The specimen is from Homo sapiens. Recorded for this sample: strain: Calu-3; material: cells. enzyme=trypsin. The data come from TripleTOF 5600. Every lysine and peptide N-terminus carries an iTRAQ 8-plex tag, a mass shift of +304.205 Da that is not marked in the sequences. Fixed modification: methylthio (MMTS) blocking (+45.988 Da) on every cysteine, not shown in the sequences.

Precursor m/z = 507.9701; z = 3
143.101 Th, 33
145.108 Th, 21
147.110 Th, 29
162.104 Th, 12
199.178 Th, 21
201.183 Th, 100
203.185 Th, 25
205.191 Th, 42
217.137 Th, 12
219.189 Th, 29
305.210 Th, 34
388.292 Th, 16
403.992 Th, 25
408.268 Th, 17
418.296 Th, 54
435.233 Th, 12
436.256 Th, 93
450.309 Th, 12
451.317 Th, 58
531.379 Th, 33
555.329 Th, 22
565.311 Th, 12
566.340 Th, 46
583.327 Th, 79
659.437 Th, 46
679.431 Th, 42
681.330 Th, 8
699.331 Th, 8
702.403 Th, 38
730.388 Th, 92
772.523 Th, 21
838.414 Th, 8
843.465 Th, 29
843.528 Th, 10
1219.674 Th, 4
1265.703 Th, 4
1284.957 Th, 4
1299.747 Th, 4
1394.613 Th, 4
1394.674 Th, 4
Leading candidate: MFFLIDK [0.99]
Modifications: only the fixed ones
Formula: C59[13C]14H116N14[15N]2O16S
Matched intensity: 47%
Bond coverage: 6 of 6
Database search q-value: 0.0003
Protein: Interferon-induced GTP-binding protein Mx1 (MX1, P20591)
Location: 372-378
Order taken from the database: none
Explained peaks: 451.317: y1+; 566.340: y2+; 679.431: y3+; 436.256: b1+; 583.327: b2+; 730.388: b3+; 843.465: b4+; 565.311: b2-H2O+; 555.329: a2+; 702.403: a3+; 305.210: intact tag